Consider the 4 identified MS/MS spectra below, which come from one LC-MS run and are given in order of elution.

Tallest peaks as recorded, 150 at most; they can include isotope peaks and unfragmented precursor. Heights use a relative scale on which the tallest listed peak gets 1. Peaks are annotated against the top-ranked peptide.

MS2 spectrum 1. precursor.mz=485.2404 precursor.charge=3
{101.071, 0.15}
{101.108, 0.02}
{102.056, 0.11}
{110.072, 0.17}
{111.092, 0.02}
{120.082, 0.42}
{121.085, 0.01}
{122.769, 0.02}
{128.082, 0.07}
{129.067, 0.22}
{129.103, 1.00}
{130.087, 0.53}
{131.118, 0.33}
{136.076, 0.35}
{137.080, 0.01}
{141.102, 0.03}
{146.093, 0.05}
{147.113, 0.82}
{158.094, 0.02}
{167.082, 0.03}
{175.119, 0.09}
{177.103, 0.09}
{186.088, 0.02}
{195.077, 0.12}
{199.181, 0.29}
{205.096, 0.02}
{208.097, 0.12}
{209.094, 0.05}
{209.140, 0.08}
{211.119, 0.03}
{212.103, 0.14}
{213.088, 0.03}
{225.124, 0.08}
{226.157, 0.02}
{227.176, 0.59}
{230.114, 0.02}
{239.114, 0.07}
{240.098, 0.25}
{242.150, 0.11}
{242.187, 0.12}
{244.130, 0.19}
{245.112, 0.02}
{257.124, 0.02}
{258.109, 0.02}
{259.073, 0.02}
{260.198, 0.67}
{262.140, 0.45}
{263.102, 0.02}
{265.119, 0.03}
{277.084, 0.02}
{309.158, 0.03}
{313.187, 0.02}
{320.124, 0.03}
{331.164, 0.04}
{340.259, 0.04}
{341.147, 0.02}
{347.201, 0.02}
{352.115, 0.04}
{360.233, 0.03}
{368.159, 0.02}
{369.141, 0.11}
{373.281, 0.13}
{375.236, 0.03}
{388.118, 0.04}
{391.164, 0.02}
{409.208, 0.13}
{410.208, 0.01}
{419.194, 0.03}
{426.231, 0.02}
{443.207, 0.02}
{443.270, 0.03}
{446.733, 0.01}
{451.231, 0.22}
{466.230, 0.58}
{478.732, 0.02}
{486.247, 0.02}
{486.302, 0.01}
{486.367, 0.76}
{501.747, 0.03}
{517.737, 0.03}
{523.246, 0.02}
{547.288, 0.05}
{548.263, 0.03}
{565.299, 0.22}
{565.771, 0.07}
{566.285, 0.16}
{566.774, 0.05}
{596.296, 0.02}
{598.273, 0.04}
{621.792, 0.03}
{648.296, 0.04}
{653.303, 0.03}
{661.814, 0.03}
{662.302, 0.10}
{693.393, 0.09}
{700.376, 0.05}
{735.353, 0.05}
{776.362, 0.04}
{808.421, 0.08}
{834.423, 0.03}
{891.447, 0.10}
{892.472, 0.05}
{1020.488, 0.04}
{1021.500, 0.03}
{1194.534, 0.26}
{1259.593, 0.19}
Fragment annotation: y1 at 147.11; y2 at 262.14; y3 at 409.21; y4 at 466.23; y5 at 565.30; y6 at 693.39; y6 2+ at 347.20; y7 at 808.42; b2 at 242.15; y1-H2O at 129.10; y1-NH3 at 130.09; y2-H2O at 244.13; y2-NH3 at 245.11; y5-H2O at 547.29; y10-NH3 2+ at 598.27; y11-NH3 2+ at 662.30; b2-NH3 at 225.12; internal GFD at 320.12; internal M(+15.99)DK at 391.16; internal VGFD at 419.19; immonium Q at 101.07; immonium K at 101.11; immonium E at 102.06; immonium F at 120.08; immonium F isotope at 121.09; y3 isotope at 410.21
Peptide: IQQEM(+15.99)DKVGFDK
Certainty: 99%
Other candidates: none found
Chemical formula: C62H100N16O22S
Calculated mass: 1452.6919 Da
Mass error: +5.1 ppm
Matched intensity: 42%

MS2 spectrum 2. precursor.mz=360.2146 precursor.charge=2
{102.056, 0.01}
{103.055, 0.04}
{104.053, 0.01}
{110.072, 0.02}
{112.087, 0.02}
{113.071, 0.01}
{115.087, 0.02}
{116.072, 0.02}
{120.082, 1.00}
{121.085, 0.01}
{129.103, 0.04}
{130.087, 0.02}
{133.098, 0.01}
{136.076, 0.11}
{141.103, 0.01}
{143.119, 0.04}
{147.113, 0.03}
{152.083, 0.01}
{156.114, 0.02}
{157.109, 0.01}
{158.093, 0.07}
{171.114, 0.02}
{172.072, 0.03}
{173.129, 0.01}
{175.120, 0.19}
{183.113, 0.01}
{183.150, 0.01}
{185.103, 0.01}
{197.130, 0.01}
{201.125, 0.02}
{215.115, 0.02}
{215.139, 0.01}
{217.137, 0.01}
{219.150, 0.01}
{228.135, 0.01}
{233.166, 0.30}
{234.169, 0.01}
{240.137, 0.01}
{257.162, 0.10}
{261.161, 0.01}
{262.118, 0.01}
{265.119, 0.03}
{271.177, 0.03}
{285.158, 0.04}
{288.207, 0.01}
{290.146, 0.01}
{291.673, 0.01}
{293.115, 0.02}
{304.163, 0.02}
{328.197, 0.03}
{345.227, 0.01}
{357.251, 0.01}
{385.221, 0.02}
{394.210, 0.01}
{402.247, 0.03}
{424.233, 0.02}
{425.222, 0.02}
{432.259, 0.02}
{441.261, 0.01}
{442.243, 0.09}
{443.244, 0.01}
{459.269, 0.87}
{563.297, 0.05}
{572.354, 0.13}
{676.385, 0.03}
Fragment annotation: y1 at 175.12; y2 at 288.21; y3 at 345.23; y4 at 402.25; y5 at 459.27; y6 at 572.35; b2 at 261.16; y1-H2O at 157.11; y1-NH3 at 158.09; y2-NH3 at 271.18; y3-NH3 at 328.20; y4-NH3 at 385.22; y5-NH3 at 442.24; a2 at 233.17; internal IG-CO at 143.12; internal IG at 171.11; internal GGG at 172.07; internal IGG at 228.14; internal IGGG at 285.16; immonium R-NH3 at 112.09; immonium F at 120.08; immonium F isotope at 121.09; a2 isotope at 234.17; y5-NH3 isotope at 443.24
Peptide: FIGGGLR
Certainty: 99%
Other candidates: none found
Chemical formula: C33H54N10O8
Calculated mass: 718.4126 Da
Mass error: +2.8 ppm
Matched intensity: 79%

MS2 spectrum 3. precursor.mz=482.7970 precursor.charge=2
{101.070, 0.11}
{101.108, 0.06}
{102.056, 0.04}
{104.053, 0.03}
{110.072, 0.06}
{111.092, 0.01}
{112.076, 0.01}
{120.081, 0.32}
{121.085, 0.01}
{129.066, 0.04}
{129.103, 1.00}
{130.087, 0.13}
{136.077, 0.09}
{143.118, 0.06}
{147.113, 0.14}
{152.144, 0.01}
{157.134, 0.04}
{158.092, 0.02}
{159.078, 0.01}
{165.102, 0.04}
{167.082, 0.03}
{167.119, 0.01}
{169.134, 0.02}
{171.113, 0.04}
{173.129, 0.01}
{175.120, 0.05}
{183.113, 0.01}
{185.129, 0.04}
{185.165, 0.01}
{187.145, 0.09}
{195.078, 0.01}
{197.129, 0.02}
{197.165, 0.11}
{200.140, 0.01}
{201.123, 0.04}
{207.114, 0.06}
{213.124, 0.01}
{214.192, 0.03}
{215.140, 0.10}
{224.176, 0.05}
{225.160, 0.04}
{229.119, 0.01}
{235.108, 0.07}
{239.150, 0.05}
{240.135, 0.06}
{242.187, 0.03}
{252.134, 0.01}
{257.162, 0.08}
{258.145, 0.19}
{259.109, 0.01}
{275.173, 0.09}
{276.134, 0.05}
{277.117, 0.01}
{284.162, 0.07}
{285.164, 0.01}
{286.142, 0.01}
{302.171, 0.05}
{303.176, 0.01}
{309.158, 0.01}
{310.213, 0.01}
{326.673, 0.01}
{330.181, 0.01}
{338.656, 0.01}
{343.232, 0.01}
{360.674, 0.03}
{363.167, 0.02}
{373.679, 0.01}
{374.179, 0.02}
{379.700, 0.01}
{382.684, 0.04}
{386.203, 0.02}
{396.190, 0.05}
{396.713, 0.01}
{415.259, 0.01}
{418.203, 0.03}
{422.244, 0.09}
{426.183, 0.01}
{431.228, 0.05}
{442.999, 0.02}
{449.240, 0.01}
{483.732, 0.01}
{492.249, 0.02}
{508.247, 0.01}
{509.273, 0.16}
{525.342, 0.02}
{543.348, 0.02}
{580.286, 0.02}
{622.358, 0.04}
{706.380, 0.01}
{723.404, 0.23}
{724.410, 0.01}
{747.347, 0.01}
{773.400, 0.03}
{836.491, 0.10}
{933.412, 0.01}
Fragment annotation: y1 at 147.11; y2 at 275.17; y3 at 422.24; y4 at 509.27; y5 at 622.36; y6 at 723.40; y7 at 836.49; b2 at 242.19; b3 at 343.23; b5 at 543.35; y1-H2O at 129.10; y1-NH3 at 130.09; y2-H2O at 257.16; y2-NH3 at 258.15; y4-NH3 at 492.25; y6-NH3 at 706.38; b2-H2O at 224.18; b2-NH3 at 225.16; b5-H2O at 525.34; a1 at 101.11; a2 at 214.19; internal TLS-H2O at 284.16; internal TLS at 302.17; internal SFQ at 363.17; internal LTLS at 415.26; internal TLSF at 449.24; immonium Q at 101.07; immonium F at 120.08; immonium F isotope at 121.09; internal TLS-H2O isotope at 285.16; internal TLS isotope at 303.18; y6 isotope at 724.41
Peptide: KLTLSFQK
Certainty: 99%
Other candidates: none found
Chemical formula: C45H77N11O12
Calculated mass: 963.5753 Da
Mass error: +4.3 ppm
Matched intensity: 63%

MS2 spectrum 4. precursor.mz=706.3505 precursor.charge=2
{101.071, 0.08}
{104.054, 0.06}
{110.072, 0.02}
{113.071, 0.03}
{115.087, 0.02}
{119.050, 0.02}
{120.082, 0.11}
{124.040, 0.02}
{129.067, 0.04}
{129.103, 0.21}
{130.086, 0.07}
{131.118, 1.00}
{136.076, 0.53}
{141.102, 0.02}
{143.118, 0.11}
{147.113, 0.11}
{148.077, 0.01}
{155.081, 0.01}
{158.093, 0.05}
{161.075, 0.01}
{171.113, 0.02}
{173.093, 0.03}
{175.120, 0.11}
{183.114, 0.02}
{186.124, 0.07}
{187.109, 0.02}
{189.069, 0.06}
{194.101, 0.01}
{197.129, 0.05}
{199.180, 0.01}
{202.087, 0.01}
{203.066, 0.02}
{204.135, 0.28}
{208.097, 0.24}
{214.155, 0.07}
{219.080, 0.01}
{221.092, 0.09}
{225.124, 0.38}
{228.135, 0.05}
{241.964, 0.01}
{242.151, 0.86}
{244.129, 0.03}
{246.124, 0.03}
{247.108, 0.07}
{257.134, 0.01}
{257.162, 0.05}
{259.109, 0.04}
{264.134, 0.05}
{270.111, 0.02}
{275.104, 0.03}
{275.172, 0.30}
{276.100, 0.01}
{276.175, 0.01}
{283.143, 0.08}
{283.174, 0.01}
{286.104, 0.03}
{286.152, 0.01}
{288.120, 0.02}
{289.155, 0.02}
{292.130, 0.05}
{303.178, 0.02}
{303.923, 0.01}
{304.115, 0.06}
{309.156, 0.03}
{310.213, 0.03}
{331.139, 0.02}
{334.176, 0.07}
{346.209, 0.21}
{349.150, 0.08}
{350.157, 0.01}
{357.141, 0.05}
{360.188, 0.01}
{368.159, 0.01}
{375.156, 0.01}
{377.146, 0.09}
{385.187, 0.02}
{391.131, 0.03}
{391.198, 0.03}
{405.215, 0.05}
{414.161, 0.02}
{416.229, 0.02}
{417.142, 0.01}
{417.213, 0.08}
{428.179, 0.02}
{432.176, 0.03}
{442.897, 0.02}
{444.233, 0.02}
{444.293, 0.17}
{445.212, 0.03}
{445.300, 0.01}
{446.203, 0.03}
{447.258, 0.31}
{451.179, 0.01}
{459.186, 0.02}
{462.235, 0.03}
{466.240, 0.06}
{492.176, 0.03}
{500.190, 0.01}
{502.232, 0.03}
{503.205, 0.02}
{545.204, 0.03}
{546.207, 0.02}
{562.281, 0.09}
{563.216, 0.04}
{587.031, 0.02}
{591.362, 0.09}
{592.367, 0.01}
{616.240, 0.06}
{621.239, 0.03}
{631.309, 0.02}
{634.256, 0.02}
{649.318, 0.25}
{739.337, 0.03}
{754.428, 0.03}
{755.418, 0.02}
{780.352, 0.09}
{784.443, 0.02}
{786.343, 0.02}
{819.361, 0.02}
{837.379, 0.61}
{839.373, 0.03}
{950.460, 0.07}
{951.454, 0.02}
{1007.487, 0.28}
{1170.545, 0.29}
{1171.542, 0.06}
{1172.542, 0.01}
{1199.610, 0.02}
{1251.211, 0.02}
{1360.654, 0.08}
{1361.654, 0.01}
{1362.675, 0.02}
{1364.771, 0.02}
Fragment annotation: y1 at 147.11; y2 at 204.14; y3 at 275.17; y4 at 346.21; y5 at 447.26; y6 at 562.28; y7 at 649.32; y8 at 780.35; y9 at 837.38; y10 at 950.46; y11 at 1007.49; y12 at 1170.55; b2 at 242.15; b3 at 405.22; b4 at 462.24; y1-H2O at 129.10; y1-NH3 at 130.09; y2-H2O at 186.12; y2-NH3 at 187.11; y3-H2O at 257.16; y7-H2O at 631.31; y9-H2O at 819.36; b2-NH3 at 225.12; b4-NH3 at 445.21; a2 at 214.16; internal AG at 129.07; internal GI-CO at 143.12; internal TA-H2O at 155.08; internal GM-CO at 161.08; internal GI at 171.11; internal TA at 173.09; internal GM at 189.07; internal SD at 203.07; internal MS at 219.08; internal YG at 221.09; internal GIG at 228.14; internal TAA at 244.13; internal QY-CO at 264.13; internal DTA-H2O at 270.11; internal GMS at 276.10; internal SDT-H2O at 286.10; internal DTA at 288.12; internal QY at 292.13; internal SDT at 304.12; internal YGI at 334.18; internal QYG at 349.15; internal GMSD at 391.13; internal YGIG at 391.20; immonium Q at 101.07; immonium M at 104.05; immonium Y at 136.08; y3 isotope at 276.18; internal QYG isotope at 350.16; y12 isotope at 1171.54; y12 2nd isotope at 1172.54
Peptide: LQYGIGMSDTAAGK
Certainty: 99%
Other candidates: none found
Chemical formula: C60H98N16O21S
Calculated mass: 1410.6813 Da
Mass error: +3.6 ppm
Matched intensity: 64%

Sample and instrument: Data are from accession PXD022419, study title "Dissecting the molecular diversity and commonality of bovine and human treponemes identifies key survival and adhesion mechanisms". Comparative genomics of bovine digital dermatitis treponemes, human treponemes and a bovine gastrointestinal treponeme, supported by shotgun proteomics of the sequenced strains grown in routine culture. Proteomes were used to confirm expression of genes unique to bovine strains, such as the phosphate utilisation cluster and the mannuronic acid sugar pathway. The sample: material: cell pellet. The proteins were cleaved with trypsin. The mass spectrometer was Q Exactive.